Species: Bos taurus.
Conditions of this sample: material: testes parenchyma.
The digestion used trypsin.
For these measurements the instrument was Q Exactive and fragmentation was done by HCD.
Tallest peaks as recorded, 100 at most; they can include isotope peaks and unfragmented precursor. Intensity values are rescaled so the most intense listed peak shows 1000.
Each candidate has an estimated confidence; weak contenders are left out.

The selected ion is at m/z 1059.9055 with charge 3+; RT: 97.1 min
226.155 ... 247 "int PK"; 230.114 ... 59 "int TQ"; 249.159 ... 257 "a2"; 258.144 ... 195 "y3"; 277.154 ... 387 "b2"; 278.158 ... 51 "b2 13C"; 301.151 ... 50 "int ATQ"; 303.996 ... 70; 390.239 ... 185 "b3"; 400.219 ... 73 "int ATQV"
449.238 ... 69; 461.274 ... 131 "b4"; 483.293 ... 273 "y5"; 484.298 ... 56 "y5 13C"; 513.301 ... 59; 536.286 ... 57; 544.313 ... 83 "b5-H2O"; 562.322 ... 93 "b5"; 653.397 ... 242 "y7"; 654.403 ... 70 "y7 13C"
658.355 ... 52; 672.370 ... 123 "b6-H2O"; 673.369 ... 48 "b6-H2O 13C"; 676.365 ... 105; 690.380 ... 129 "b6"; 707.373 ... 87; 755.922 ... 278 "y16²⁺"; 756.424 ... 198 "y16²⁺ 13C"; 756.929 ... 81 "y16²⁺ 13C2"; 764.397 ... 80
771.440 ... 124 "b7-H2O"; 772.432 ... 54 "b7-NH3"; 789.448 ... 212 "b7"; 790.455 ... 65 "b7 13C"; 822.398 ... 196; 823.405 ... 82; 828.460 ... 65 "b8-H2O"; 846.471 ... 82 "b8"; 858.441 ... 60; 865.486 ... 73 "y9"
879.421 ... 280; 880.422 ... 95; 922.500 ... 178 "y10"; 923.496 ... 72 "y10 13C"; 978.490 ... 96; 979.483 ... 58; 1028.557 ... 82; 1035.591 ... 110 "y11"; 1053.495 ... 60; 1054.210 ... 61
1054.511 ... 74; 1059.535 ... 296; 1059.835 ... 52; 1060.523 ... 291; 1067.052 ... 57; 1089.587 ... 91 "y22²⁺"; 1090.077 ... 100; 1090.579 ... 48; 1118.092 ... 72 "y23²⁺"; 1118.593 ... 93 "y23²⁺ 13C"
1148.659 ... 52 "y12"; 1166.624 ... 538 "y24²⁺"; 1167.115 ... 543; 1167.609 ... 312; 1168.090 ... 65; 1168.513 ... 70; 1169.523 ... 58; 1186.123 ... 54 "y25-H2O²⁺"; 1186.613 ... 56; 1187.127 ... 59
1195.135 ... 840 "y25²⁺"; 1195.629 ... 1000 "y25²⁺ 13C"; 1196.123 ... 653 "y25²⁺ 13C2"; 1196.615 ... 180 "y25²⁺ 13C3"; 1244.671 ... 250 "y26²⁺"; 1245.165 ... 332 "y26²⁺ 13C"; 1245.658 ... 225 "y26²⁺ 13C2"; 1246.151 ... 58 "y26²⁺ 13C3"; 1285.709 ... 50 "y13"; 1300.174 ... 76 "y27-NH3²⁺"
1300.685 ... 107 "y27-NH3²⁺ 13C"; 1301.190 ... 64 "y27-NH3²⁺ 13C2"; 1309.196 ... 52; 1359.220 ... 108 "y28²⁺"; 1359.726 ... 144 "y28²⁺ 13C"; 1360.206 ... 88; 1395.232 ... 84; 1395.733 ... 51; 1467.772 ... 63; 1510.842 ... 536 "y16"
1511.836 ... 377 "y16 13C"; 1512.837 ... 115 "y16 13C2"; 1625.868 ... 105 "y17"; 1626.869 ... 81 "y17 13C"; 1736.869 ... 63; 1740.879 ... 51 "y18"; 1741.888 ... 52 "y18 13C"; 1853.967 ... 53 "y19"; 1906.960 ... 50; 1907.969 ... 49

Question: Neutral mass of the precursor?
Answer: Neutral mass = 3 × (m/z − 1.00728) = 3176.695 Da.

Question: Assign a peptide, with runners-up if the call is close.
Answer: YIIATQVGPGPQVLDDPGAHLLGPDGLPKPAA
ID confidence: confident, 99%

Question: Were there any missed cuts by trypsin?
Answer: No.

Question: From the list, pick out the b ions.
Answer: b2, b3, b4, b5, b6, b7 and b8.